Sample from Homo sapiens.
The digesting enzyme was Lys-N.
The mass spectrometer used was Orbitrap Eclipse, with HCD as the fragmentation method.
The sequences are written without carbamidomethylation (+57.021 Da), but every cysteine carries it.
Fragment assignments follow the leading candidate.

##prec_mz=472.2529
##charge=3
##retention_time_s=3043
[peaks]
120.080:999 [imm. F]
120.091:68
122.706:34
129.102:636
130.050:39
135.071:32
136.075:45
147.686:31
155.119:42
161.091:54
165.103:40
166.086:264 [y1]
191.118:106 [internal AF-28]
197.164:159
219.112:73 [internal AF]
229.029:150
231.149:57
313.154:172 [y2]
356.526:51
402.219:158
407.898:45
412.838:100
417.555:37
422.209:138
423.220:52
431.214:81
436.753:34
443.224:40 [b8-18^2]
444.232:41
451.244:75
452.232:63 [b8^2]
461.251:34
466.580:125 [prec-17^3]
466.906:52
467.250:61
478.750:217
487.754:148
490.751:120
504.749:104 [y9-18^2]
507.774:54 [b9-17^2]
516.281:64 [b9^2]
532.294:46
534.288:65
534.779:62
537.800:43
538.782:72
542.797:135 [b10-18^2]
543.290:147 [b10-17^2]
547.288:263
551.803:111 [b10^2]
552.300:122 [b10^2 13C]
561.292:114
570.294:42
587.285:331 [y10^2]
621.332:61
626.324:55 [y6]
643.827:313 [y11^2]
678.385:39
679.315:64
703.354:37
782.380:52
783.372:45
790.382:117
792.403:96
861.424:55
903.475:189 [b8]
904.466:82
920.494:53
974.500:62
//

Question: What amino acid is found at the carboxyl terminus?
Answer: Phenylalanine, symbol F.

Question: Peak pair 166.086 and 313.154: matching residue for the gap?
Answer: Observed 147.068, residue mass 147.068, matched to phenylalanine (F).

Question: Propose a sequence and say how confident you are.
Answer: KIFRDEGGKAFF [very strong]

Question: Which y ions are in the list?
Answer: y1, y2, y6, y10 and y11.

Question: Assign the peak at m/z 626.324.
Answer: m/z 626.324 is identified as y6, representing the last 6 residues (GGKAFF), charge 1+.

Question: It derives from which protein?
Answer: ADP/ATP translocase 3 (SLC25A6, P12236), residues 260 to 271.

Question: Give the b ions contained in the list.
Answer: b8, b9 and b10.